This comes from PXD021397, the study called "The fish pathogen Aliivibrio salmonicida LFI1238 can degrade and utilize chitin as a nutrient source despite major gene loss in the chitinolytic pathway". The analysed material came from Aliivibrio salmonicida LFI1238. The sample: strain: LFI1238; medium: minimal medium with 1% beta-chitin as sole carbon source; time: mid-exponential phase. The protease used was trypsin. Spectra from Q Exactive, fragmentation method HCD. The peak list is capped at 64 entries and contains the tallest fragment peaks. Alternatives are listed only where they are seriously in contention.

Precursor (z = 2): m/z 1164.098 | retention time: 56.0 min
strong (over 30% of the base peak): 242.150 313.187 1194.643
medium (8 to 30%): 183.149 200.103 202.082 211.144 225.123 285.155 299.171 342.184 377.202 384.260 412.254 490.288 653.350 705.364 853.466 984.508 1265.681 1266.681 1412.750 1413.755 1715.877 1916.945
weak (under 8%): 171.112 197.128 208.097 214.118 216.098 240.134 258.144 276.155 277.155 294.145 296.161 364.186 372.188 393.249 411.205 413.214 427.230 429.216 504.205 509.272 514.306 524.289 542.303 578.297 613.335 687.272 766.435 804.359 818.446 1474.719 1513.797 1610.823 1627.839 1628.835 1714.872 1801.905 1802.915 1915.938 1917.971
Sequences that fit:
1. IQAVNSSNTFAPIMSLYLTEK (0.99)
PTMs: none | Elemental formula: C104H167N25O33S | Cleavages seen: 17 of 20 | Protein match: Dihydroorotase (pyrC, B6ER91) | Observed mass: 2326.181 Da | Order taken from the database: I1-Q2, P12-I13, E20-K21
Ions assigned:
276.155: y2 +EK
377.202: y3 +T
490.288: y4 +L
653.350: y5 +Y
766.435: y6 +L
853.466: y7 +S
984.508: y8 +M
1194.643: y10 +PI
1265.681: y11 +A
1412.750: y12 +F
1513.797: y13 +T
1627.839: y14 +N
1714.872: y15 +S
1801.905: y16 +S
1915.938: y17 +N
242.150: b2 +IQ
313.187: b3 +A
412.254: b4 +V
613.335: b6 +NS
258.144: y2-H2O
1610.823: y14-NH3
225.123: b2-NH3
296.161: b3-NH3
509.272: b5-NH3
384.260: a4
171.112: AV internal
183.149: PI-CO internal
200.103: QA internal
202.082: NS internal
211.144: PI internal
214.118: VN internal
216.098: NT internal
277.155: LY internal
285.155: AVN internal
299.171: QAV internal
342.184: PIM internal
364.186: SLY internal
372.188: AVNS internal
413.214: QAVN internal
429.216: PIMS internal
542.303: PIMSL internal
705.364: PIMSLY internal
1266.681: y11+i
1413.755: y12+i
1628.835: y14+i
1715.877: y15+i
1916.945: y17+i